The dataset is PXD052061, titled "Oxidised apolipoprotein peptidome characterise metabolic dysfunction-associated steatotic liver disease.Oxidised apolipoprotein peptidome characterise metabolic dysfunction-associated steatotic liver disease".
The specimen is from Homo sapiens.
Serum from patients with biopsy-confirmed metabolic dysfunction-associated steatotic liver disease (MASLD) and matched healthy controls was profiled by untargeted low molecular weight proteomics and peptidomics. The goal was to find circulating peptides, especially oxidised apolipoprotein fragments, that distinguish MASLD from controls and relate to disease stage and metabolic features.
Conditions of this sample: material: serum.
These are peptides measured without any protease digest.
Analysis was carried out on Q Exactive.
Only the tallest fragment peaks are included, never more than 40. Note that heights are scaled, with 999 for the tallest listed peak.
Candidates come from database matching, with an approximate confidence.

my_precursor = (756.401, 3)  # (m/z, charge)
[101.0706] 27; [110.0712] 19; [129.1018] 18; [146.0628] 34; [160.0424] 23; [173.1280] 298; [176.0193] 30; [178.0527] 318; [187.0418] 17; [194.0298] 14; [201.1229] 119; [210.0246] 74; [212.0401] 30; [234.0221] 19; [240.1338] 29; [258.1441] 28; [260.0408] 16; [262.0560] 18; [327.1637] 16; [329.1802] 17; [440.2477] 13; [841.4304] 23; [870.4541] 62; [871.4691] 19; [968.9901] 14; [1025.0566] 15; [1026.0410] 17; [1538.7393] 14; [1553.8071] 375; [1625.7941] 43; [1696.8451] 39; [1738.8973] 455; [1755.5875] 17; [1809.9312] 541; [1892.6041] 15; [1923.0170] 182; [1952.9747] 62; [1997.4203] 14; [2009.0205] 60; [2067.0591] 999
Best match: TVGSLAGQPLQERAQAWGERL (very likely)
PTMs: none; Molecular formula: C98H159N31O31; Calculated mass: 2266.1818 Da; Bond coverage: 7 of 20; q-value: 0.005; Precursor neutral mass: 2266.181 Da; Stretches of unproven order: T1-V2, P9-L21
Ion assignments: {"2067.0591": "y19", "1809.9312": "y16", "1738.8973": "y15", "1553.8071": "y13", "173.1280": "a2", "1923.0170": "y17", "201.1229": "b2", "240.1338": "b3-H2O", "258.1441": "b3", "101.0706": "immonium Q", "841.4304": "y14++", "329.1802": "internal GSLA", "327.1637": "b4-H2O", "440.2477": "b5-H2O"}